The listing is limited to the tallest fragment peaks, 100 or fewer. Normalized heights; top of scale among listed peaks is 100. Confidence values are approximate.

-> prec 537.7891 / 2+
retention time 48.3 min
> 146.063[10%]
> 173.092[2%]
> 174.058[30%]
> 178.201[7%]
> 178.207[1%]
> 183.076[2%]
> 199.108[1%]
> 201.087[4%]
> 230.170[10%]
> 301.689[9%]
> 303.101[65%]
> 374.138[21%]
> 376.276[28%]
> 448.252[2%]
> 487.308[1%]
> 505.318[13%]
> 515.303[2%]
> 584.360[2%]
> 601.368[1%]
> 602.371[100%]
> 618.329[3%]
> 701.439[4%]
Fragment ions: y1 +K(tmt) (376.276), y2 +E (505.318), y3 +P (602.371), y4 +V (701.439), b1 +(ac)-M (174.058), b2 +E (303.101), b3 +A (374.138), y2-H2O (487.308), y3-H2O (584.360), a1 (146.063), int. EA-CO (173.092), int. EA-H2O (183.076), int. EA (201.087), whole tag (230.170)
Proposed peptides:
- (ac)-MEAVPEK(tmt) - 99%
Modified residues: acetylation on the N-terminus and a TMT 6/10/11-plex tag on K7
Monoisotopic mass: 1073.5630 Da
Error: +0.6 ppm
Intensity explained: 92%
Bond coverage: 6 of 6
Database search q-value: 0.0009
Protein: Large ribosomal subunit protein uL30 (Rpl7, P14148)
Protein's organism: Mus musculus
Measured neutral mass: 1073.564 Da

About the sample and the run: Species of origin: Mus musculus. Sample conditions: run type: fraction series; material: liver; genotype: Hlcs floxed; time: 24 h fasted; tmt mix: eGFP-injected control and iCre-injected Hlcs liver knockout; fraction: 7. Protease used: trypsin. Fragmentation: HCD; instrument: Orbitrap Fusion Lumos.